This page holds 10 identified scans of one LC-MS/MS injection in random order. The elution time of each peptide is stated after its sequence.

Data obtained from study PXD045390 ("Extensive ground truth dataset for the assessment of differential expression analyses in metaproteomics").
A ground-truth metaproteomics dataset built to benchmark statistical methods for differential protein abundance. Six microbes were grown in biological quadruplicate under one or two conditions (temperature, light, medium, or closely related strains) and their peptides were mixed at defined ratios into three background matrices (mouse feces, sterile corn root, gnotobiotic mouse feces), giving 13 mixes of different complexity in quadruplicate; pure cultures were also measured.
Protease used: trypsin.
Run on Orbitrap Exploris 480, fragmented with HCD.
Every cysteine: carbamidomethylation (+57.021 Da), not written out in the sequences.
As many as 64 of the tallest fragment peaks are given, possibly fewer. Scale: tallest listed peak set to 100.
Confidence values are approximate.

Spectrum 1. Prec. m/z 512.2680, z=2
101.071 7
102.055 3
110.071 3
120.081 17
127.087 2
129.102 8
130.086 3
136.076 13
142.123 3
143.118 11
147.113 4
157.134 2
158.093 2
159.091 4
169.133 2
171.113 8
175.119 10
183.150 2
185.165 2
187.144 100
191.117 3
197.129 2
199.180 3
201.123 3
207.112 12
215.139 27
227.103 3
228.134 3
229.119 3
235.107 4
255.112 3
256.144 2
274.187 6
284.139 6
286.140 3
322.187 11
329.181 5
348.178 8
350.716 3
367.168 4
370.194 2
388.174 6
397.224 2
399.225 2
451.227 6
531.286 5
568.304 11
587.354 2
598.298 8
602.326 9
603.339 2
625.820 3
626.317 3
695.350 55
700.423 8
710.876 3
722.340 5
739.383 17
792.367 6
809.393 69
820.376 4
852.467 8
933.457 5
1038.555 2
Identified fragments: 102.055 = Imm-E, 120.081 = Imm-F, 158.093 = y(1)-17, 175.119 = y(1), 187.144 = a(2), 197.129 = b(2)-18, 215.139 = b(2), 228.134 = int IN, 322.187 = y(2), 329.181 = b(3), 348.178 = y(5)^2, 451.227 = y(3), 598.298 = y(4), 695.350 = y(5), 792.367 = y(6)-17, 809.393 = y(6)
Top hit: TINPFEFR
Confidence: near certain, 99%
RT: 89.8 min

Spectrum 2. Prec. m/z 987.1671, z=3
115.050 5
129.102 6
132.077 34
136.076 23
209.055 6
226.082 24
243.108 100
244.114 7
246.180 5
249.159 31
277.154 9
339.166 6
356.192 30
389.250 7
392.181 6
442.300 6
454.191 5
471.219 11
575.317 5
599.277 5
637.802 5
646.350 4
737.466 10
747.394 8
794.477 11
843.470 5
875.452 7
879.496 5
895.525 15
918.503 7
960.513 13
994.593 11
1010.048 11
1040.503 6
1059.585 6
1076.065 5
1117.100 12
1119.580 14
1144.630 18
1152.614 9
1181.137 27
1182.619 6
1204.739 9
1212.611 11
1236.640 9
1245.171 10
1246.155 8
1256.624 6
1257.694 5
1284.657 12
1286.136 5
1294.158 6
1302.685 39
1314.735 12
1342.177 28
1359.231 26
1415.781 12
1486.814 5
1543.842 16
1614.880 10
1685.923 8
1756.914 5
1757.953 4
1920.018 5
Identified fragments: 129.102 = y(1)-18, 136.076 = Imm-Y, 226.082 = b(2)-17, 243.108 = b(2), 339.166 = b(3)-17, 356.192 = b(3), 389.250 = y(3), 454.191 = b(4)-17, 471.219 = b(4), 575.317 = y(5), 599.277 = b(5), 646.350 = y(6), 747.394 = y(7), 843.470 = y(18)^2, 875.452 = y(8), 960.513 = y(20)^2, 1010.048 = y(21)^2, 1040.503 = b(10), 1059.585 = y(22)^2, 1117.100 = y(23)^2, 1144.630 = y(11), 1152.614 = y(24)^2, 1181.137 = y(25)^2, 1236.640 = y(26)-17^2, 1245.171 = y(26)^2, 1294.158 = y(27)-17^2, 1302.685 = y(27)^2, 1314.735 = y(13), 1415.781 = y(14), 1486.814 = y(15), 1543.842 = y(16), 1614.880 = y(17), 1685.923 = y(18), 1920.018 = y(20)
Top hit: NQIDQGADVVYAAAGATGLGVLQTAADNKK
Confidence: very likely, 90%
RT: 114.6 min

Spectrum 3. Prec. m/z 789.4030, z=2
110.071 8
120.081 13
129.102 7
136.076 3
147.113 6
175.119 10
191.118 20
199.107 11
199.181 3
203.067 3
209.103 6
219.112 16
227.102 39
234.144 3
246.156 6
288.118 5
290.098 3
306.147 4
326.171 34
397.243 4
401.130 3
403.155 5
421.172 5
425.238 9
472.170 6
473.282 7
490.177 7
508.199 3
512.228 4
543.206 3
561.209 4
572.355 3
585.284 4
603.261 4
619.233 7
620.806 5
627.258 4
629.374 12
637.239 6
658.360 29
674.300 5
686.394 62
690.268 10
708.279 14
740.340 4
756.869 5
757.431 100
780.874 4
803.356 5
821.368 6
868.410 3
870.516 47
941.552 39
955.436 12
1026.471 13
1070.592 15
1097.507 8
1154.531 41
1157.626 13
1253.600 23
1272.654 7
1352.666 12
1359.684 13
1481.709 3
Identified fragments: 120.081 = Imm-F, 175.119 = y(1), 191.118 = a(2), 203.067 = int SD, 219.112 = b(2), 246.156 = y(2), 288.118 = int SEA, 290.098 = int SDS, 306.147 = b(3), 421.172 = b(4), 473.282 = y(4), 508.199 = b(5), 572.355 = y(5), 619.233 = b(6)-18, 629.374 = y(6), 686.394 = y(7), 690.268 = b(7)-18, 708.279 = b(7), 757.431 = y(8), 803.356 = b(8)-18, 821.368 = b(8), 870.516 = y(9), 941.552 = y(10), 1070.592 = y(11), 1157.626 = y(12), 1272.654 = y(13), 1359.684 = y(14)
Top hit: AFSDSEAIAGGVNLAR
Confidence: near certain, 99%
RT: 85.3 min

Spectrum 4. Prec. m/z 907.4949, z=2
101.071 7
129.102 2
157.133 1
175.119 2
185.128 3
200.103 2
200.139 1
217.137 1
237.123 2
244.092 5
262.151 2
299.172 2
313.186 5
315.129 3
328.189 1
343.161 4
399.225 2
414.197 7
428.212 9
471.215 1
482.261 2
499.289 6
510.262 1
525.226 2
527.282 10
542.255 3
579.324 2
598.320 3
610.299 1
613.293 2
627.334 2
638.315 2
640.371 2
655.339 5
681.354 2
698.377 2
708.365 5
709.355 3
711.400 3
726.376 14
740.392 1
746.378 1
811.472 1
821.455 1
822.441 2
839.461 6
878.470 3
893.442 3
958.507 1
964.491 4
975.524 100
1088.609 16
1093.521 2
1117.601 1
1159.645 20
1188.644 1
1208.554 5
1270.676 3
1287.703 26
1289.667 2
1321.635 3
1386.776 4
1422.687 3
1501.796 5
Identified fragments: 101.071 = Imm-Q, 157.133 = a(2), 175.119 = y(1), 185.128 = b(2), 200.103 = int AQ, 244.092 = int QD, 262.151 = y(2), 299.172 = int VQA, 313.186 = b(3), 315.129 = int AQD, 343.161 = int QDV, 414.197 = int AQDV, 428.212 = b(4), 471.215 = int QDVQ, 499.289 = a(5), 527.282 = b(5), 579.324 = y(5), 638.315 = b(6)-17, 655.339 = b(6), 708.365 = y(6), 709.355 = b(7)-17, 726.376 = b(7), 821.455 = y(7), 822.441 = b(8)-17, 839.461 = b(8), 878.470 = y(8), 975.524 = y(9), 1088.609 = y(10), 1159.645 = y(11), 1270.676 = y(12)-17, 1287.703 = y(12), 1386.776 = y(13), 1501.796 = y(14)
Top hit: LAQDVQAIPGIEFAVSR
Confidence: near certain, 98%
Probable second peptide in the scan: TYQTLDEAFQDLASGR/2 at m/z 907.93, with 746.378 = y(7), 893.442 = y(8), 1093.521 = y(10), 1208.554 = y(11), 1321.635 = y(12), 1422.687 = y(13)
RT: 112.9 min

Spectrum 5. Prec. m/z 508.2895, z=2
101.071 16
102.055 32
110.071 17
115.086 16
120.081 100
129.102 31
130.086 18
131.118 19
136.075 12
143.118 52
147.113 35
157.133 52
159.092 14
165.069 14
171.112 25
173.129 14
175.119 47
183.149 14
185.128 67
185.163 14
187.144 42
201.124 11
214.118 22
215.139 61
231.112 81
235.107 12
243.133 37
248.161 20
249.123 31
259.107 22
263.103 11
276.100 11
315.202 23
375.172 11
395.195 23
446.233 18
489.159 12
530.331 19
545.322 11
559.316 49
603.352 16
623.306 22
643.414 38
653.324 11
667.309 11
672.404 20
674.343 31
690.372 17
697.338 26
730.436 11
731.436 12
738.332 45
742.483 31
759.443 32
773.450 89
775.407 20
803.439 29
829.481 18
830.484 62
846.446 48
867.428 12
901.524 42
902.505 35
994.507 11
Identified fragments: 102.055 = Imm-E, 175.119 = y(1), 215.139 = a(2), 243.133 = b(2), 446.233 = y(4), 559.316 = y(5), 672.404 = y(6), 773.450 = y(7), 902.505 = y(8)
Top hit: IETLLEAAR
Confidence: very likely, 90%
RT: 72.2 min

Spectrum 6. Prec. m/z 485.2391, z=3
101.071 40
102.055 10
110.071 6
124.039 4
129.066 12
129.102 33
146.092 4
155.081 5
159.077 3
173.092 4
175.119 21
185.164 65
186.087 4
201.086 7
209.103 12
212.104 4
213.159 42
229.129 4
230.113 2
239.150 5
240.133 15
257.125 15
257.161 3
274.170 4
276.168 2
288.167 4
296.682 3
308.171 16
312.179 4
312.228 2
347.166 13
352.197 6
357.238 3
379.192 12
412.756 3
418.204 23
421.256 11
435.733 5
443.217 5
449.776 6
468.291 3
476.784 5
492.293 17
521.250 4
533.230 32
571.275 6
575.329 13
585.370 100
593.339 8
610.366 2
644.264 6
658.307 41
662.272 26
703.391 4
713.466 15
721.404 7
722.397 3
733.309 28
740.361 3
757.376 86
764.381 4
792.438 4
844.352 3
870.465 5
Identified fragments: 101.071 = Imm-Q, 102.055 = Imm-E, 110.071 = Imm-H, 175.119 = y(1), 209.103 = b(2), 288.167 = b(6)-18^2, 308.171 = b(3), 347.166 = y(3), 352.197 = b(7)-18^2, 418.204 = y(4), 421.256 = b(4), 492.293 = b(5), 533.230 = y(5), 575.329 = b(6)-18, 593.339 = b(6), 644.264 = y(6)-18, 662.272 = y(6), 703.391 = b(7)-18, 721.404 = b(7), 733.309 = y(7), 792.438 = b(8)
Top hit: AHVIATQAEDAGDR
Confidence: near certain, 99%
RT: 38.7 min

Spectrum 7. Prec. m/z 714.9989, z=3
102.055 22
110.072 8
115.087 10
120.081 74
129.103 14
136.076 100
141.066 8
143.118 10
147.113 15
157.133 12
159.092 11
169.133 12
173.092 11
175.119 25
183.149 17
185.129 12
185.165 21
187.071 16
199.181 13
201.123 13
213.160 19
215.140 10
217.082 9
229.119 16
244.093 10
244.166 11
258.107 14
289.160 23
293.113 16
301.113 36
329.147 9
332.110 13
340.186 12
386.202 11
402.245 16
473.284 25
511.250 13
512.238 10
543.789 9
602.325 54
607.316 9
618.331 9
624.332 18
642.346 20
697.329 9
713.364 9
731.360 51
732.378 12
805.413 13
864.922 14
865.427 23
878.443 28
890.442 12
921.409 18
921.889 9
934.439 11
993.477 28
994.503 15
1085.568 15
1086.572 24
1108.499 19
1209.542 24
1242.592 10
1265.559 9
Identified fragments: 102.055 = Imm-E, 120.081 = Imm-F, 136.076 = Imm-Y, 157.133 = int AL-28, 175.119 = y(1), 185.129 = int AL, 201.123 = int LS, 217.082 = int TD, 258.107 = b(2), 289.160 = y(2), 293.113 = int YE, 329.147 = b(3), 332.110 = int TDD, 402.245 = y(3), 473.284 = y(4), 511.250 = b(5)-18, 512.238 = b(5)-17, 602.325 = y(5), 624.332 = b(6)-18, 642.346 = b(6), 713.364 = y(6)-18, 731.360 = y(6), 805.413 = b(7), 878.443 = y(7), 934.439 = b(8), 993.477 = y(8), 1108.499 = y(9), 1209.542 = y(10), 1265.559 = b(11)
Top hit: QEALSLYETDDFEEALNR
Confidence: near certain, 99%
RT: 112.5 min

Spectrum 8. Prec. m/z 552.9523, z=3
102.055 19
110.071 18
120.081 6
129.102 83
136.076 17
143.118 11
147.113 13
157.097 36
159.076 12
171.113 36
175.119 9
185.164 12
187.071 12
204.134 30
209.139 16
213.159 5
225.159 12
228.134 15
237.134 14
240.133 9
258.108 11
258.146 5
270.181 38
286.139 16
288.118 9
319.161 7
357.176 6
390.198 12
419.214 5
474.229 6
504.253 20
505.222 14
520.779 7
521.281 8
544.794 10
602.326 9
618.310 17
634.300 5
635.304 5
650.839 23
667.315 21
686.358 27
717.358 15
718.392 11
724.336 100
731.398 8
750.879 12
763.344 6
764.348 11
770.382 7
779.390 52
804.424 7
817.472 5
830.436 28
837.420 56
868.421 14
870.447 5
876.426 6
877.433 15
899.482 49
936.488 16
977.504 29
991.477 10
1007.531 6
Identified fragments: 102.055 = Imm-E, 129.102 = a(2), 147.113 = y(1), 157.097 = b(2), 159.076 = int GE-28, 187.071 = int GE, 204.134 = y(2), 258.108 = int GEA, 258.146 = a(3), 286.139 = b(3), 319.161 = y(3), 357.176 = b(4), 390.198 = y(4), 505.222 = y(5), 618.310 = y(6), 650.839 = y(13)^2, 686.358 = y(14)^2, 731.398 = y(7), 750.879 = y(15)^2, 770.382 = y(16)-18^2, 779.390 = y(16)^2, 899.482 = y(9)
Top hit: VGEAGSEKPALLDADGK
Confidence: near certain, 99%
Probable second peptide in the scan: VAVIGYGSQGR/2 at m/z 553.80, with 171.113 = b(2), 175.119 = y(1), 270.181 = b(3), 504.253 = y(5), 667.315 = y(6), 724.336 = y(7), 837.420 = y(8), 936.488 = y(9), 1007.531 = y(10)
RT: 55.7 min

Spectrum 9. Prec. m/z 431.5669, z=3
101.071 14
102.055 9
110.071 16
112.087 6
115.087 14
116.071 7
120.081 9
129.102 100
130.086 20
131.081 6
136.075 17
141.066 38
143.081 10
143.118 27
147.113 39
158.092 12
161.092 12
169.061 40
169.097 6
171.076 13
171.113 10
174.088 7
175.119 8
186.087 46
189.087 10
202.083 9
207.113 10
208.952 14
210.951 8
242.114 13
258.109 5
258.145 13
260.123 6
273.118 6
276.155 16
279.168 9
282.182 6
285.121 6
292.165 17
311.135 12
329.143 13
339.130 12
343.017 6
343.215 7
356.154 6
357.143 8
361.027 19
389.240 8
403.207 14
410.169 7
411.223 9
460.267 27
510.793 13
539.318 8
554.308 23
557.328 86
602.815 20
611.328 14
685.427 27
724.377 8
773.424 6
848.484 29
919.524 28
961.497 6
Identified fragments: 102.055 = Imm-E, 129.102 = y(1)-18, 130.086 = y(1)-17, 136.075 = Imm-Y, 147.113 = y(1), 158.092 = a(2), 161.092 = int ST-28, 169.061 = b(2)-17, 169.097 = int PA, 171.076 = int ST-18, 174.088 = int NS-28, 186.087 = b(2), 189.087 = int ST, 202.083 = int NS, 242.114 = int STA-18, 258.145 = y(2)-18, 260.123 = int STA, 273.118 = b(3), 276.155 = y(2), 279.168 = y(5)^2, 282.182 = int PAL, 292.165 = int YK, 343.215 = y(6)^2, 356.154 = b(4)-18, 357.143 = b(4)-17, 389.240 = y(3), 411.223 = int PALE, 460.267 = y(8)^2, 510.793 = y(9)^2, 539.318 = y(5)-18, 554.308 = y(10)^2, 557.328 = y(5), 602.815 = y(11)-17^2, 611.328 = y(11)^2, 685.427 = y(6), 848.484 = y(7), 919.524 = y(8)
Top hit: ANSTAYKPALEK
Confidence: near certain, 99%
RT: 39.4 min

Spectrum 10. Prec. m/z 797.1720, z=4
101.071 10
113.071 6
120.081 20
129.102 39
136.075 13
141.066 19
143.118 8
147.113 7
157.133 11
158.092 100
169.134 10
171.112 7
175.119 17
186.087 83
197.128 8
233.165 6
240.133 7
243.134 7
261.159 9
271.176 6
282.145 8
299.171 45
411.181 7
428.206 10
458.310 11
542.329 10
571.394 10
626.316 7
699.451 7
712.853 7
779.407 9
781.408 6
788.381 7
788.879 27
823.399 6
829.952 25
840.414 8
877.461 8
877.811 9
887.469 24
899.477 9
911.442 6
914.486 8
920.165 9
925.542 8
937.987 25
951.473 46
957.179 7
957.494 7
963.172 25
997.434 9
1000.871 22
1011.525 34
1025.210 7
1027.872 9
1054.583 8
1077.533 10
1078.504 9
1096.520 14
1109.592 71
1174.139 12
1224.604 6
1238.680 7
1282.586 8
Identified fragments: 101.071 = Imm-Q, 120.081 = Imm-F, 136.075 = Imm-Y, 143.118 = int GL-28, 158.092 = a(2), 169.134 = int PV-28, 171.112 = int GL, 175.119 = y(1), 186.087 = b(2), 197.128 = int PV, 243.134 = int LE, 271.176 = a(3), 282.145 = b(3)-17, 299.171 = b(3), 411.181 = b(4)-17, 428.206 = b(4), 458.310 = y(4), 571.394 = y(5), 699.451 = y(6), 823.399 = b(8)-17, 829.952 = y(14)^2, 840.414 = b(8), 877.461 = y(23)^3, 887.469 = y(15)^2, 920.165 = y(24)^3, 937.987 = y(16)^2, 951.473 = b(9)-17, 963.172 = y(25)^3, 1000.871 = y(26)^3, 1011.525 = y(17)^2, 1109.592 = y(19)^2, 1238.680 = y(11)
Top hit: NALEQNGLKPVFTDTYRPGQEQQIALVR
Confidence: near certain, 99%
RT: 93.1 min